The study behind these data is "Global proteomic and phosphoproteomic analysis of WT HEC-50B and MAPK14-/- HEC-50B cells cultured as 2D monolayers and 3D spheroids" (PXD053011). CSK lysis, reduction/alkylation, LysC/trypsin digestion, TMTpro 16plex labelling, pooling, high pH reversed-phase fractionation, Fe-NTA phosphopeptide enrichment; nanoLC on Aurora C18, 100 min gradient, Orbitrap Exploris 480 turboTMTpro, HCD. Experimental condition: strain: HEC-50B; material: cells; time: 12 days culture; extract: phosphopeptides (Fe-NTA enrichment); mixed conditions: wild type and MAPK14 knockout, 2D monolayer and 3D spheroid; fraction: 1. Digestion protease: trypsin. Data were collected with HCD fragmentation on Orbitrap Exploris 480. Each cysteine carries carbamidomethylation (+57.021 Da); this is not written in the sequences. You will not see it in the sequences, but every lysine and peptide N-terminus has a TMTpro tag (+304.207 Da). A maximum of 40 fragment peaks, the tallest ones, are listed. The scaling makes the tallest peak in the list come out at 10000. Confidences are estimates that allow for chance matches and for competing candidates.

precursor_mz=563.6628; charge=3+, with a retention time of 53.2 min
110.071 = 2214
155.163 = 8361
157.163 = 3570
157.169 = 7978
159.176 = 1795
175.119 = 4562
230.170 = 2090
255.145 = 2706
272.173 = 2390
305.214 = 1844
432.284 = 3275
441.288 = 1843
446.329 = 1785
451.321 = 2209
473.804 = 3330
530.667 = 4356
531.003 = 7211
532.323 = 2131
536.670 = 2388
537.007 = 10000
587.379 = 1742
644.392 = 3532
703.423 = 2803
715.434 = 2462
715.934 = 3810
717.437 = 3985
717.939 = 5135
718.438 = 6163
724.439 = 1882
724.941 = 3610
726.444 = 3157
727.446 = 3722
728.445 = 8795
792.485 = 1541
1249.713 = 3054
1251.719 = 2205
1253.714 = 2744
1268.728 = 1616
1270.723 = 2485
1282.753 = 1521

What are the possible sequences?
#1 KGS(+79.97)PVFLPR 0.99

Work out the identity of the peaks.
728.445 y6 | 531.003 prec-H3PO4³⁺ | 175.119 y1 | 432.284 b3-H3PO4²⁺ | 255.145 y2-NH3 | 272.173 y2 | 532.323 y4 | 305.214 tag ion

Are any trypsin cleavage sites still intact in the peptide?
The peptide has 1, after K1.

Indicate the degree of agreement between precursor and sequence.
A theoretical m/z of 563.6630 puts the error at -0.4 ppm.